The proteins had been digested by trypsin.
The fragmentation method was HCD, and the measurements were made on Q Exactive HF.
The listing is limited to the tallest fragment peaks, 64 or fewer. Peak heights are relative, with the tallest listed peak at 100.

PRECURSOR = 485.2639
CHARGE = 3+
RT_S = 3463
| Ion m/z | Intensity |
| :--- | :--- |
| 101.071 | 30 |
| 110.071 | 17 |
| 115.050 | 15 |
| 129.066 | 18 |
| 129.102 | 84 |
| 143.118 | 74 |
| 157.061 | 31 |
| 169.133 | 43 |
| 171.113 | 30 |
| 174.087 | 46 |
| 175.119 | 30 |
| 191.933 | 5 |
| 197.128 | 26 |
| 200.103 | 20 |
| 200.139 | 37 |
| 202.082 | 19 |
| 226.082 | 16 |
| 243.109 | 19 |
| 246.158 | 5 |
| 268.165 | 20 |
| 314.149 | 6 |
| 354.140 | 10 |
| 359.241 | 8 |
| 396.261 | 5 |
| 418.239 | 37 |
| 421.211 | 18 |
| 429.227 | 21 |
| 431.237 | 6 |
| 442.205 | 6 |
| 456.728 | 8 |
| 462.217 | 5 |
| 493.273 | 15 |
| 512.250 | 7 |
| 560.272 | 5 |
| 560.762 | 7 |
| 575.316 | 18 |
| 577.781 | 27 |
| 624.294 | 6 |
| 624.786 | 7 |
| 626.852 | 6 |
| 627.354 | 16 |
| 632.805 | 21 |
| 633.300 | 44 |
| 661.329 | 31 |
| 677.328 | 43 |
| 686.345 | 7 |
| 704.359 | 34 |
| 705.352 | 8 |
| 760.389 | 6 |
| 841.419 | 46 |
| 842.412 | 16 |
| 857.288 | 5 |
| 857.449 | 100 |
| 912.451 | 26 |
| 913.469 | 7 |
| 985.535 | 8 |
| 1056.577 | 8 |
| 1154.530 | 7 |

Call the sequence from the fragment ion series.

A neutral mass of 1452.770 Da follows from the precursor at m/z 485.2639 with charge 3+.

y ladder, read from the C-terminal end, beginning with water plus a proton (19.018):
y1 175.119: +156.101 = R
y3 431.237: +256.118 = possibly Q + Q
y4 560.272: +129.035 = E
y5 661.329: +101.057 = T
y6 760.389: +99.060 = V
y7 857.449: +97.060 = P
y8 985.535: +128.086 = K
y9 1056.577: +71.042 = A
From the last y ion to the whole peptide (MH+): 397.20 = a gap of unknown composition

Putting the steps together: <397.20>AKPVTE<256.118>R. This is not a full sequence.

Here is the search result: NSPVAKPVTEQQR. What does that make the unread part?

NSPV accounts for the 397.20 gap (calc. 397.196).
QQ accounts for the 256.118 gap (calc. 256.117).
Calculated mass 1452.768 Da; observed 1452.770 Da.

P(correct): 99%
Assignments: 101.071 imm Q; 174.087 a2; 175.119 y1; 202.082 b2; 268.165 int. PVA; 396.261 int. PVAK; 418.239 y11³⁺; 429.227 y7²⁺; 431.237 y3; 493.273 y8²⁺; 560.272 y4; 626.852 y11²⁺; 661.329 y5; 760.389 y6; 857.449 y7; 985.535 y8; 1056.577 y9
Probable second peptide in the scan: VAQNQAHESELAR/3 at m/z 484.91, with 171.113 b2; 246.158 y2; 359.241 y3; 575.316 y5; 704.359 y6; 841.419 y7; 912.451 y8